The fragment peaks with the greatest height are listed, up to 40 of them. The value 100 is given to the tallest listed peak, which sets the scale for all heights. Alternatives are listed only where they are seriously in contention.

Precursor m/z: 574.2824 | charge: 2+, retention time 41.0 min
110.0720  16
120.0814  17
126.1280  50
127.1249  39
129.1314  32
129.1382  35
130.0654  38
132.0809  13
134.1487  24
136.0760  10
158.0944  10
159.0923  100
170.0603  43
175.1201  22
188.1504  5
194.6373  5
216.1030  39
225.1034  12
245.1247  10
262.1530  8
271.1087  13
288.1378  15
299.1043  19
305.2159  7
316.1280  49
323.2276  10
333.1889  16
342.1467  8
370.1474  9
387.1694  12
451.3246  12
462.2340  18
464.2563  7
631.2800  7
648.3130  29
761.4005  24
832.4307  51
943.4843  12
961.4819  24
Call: WEAIWEASR (0.99)
Modifications: none; Chemical formula: C53H74N14O15; Calculated mass: 1146.5458 Da; Intensity explained: 45%; Backbone bonds with an ion: 8 of 8; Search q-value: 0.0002; From protein: LIM domain only 7 (Lmo7, A0AAQ4VMW3); Location: 620-628; Species: Mus musculus; Order not fixed by the main ion series: none
What each peak is:
| m/z | ion |
|---|---|
| 158.0944 | y1-NH3 |
| 159.0923 | imm(W) |
| 175.1201 | y1 |
| 245.1247 | y2-NH3 |
| 262.1530 | y2 |
| 288.1378 | a2 |
| 316.1280 | b2 |
| 333.1889 | y3 |
| 387.1694 | b3 |
| 462.2340 | y4 |
| 648.3130 | y5 |
| 761.4005 | y6 |
| 832.4307 | y7 |
| 961.4819 | y8 |

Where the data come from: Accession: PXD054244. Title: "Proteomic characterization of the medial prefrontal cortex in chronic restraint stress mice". Biological source: Mus musculus. Sample details: material: medial prefrontal cortex. For digestion, trypsin was used. Instrument used: Orbitrap Fusion Lumos.